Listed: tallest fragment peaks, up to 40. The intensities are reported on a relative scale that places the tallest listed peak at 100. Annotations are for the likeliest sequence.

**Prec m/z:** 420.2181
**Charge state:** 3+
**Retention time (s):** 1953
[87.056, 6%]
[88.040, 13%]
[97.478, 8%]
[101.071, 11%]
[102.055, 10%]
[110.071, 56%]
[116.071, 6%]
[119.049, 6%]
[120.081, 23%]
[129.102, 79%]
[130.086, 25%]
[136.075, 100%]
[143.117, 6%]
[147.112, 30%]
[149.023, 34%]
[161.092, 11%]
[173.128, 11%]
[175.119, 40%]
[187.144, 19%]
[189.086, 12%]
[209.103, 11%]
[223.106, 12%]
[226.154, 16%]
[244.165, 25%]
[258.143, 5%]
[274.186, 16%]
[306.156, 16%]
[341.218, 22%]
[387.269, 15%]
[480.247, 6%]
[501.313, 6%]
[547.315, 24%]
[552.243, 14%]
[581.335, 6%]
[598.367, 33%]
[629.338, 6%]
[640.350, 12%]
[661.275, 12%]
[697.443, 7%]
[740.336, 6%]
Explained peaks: 175.119 y1 +R, 274.186 y2 +V, 387.269 y3 +I, 501.313 y4 +N, 598.367 y5 +P, 189.086 b2 +TS, 661.275 b6, 581.335 y5-NH3, 161.092 a2, 87.056 imm(N), 88.040 imm(D)
ID: TSDKNDPNIVR [high]
PTMs: none
Molecular formula: C51H87N17O20
Precursor mass error: +0.9 ppm
Backbone bonds with an ion: 6 of 10
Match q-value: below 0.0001
Observed mass: 1257.632 Da

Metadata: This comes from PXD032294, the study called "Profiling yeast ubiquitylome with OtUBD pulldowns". Sample organism: Saccharomyces cerevisiae. Conditions of this sample: material: whole cell lysate, affinity pulldown eluate; medium: YPD; time: mid-exponential phase. The sample was digested using trypsin. Analysis was carried out on Q Exactive.